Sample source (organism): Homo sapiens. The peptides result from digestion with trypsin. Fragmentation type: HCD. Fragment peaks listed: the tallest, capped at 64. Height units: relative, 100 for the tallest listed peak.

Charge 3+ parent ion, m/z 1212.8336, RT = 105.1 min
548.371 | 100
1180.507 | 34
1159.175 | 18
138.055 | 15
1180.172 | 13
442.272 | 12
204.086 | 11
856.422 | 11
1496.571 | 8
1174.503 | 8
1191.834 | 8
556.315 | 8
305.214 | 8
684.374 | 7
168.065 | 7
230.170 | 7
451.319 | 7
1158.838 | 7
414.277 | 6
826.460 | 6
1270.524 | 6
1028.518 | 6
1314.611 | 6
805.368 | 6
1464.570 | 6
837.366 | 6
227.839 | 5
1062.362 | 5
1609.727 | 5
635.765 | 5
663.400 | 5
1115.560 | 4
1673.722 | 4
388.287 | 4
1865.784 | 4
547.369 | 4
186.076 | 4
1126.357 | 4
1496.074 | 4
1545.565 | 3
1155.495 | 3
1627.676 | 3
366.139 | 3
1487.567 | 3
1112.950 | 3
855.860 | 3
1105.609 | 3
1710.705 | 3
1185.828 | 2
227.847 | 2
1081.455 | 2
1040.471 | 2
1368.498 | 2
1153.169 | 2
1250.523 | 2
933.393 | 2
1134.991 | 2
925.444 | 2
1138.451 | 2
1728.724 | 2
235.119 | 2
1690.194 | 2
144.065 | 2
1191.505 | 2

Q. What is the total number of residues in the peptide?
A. It contains 26 residues.

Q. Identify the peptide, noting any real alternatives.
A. [TMTpro]-HNQGDS[Phospho]DDDVEETHPM[Oxidation]DGNDSDYDPK[TMTpro] [high]

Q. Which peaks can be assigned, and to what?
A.
- y2, 548.371
- prec-H3PO4+++ isotope, 1180.507
- prec-H3PO4+++, 1180.172
- b1, 442.272
- b5, 856.422
- b24-H3PO4++ isotope, 1496.571
- prec-CH4SO+++ isotope, 1191.834
- b2, 556.315
- cleaved tag, 305.214
- b3, 684.374
- y1, 451.319
- a1, 414.277
- y4, 826.460
- b9-H3PO4, 1270.524
- y6, 1028.518
- y9, 1314.611
- y12-CH4SO++, 805.368
- y12++, 837.366
- y12-CH4SO, 1609.727
- b9-H3PO4++, 635.765
- y3, 663.400
- y12, 1673.722
- b14-H3PO4, 1865.784
- b24-H3PO4++, 1496.074
- b8-H3PO4, 1155.495
- b12-H3PO4, 1627.676
- b17-H3PO4++, 1112.950
- b7-H3PO4, 1040.471
- b9, 1368.498
- b14-H3PO4++, 933.393
- y17++, 1134.991
- b6-H3PO4, 925.444
- b7, 1138.451
- b13-H3PO4, 1728.724
- int HP, 235.119
- prec-CH4SO+++, 1191.505

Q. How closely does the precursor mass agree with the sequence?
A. Theoretical m/z = 1212.8328, thus error = +0.7 ppm.